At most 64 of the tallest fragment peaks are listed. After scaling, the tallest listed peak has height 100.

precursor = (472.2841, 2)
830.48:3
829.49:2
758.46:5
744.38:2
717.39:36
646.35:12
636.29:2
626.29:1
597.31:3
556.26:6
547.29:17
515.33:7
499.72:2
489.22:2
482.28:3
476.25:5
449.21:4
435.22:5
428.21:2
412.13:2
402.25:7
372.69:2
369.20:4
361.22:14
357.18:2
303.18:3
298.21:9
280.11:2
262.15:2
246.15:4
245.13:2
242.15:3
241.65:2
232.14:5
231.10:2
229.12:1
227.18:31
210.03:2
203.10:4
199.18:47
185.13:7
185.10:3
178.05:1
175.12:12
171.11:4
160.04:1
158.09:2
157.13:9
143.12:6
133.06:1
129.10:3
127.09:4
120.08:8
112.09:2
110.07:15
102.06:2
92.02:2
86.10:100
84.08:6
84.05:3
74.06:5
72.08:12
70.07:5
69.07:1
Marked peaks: [(72.08, "immonium V"), (86.10, "immonium L/I"), (112.09, "immonium R-NH3"), (143.12, "internal AV-CO"), (158.09, "y1-NH3"), (171.11, "internal AV"), (175.12, "y1"), (199.18, "a2"), (227.18, "b2"), (245.13, "y2-NH3"), (262.15, "y2"), (298.21, "b3"), (357.18, "internal AVAD"), (361.22, "y3"), (476.25, "y4"), (547.29, "y5"), (646.35, "y6"), (717.39, "y7"), (830.48, "y8")]
Top candidate: LLAVADVSR
Conf.: 0.99
Close rivals: none in contention
Modified residues: none; Error: +4.0 ppm; Matched intensity: 66%; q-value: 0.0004; Protein's organism: Candidatus Nitrospira; Neutral mass: 942.554 Da
Likely co-fragmented peptide: LAGSVIGGIR, 2+, precursor 471.79. Ions: b2 185.13, b3 242.15, y4 402.25, y5 515.33, y8 758.46, y9 829.49

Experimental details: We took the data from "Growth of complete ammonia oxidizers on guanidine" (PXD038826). This one is from Candidatus Nitrospira inopinata. Digestion enzyme: trypsin. The fragmentation method was HCD, and the measurements were made on Q Exactive HF.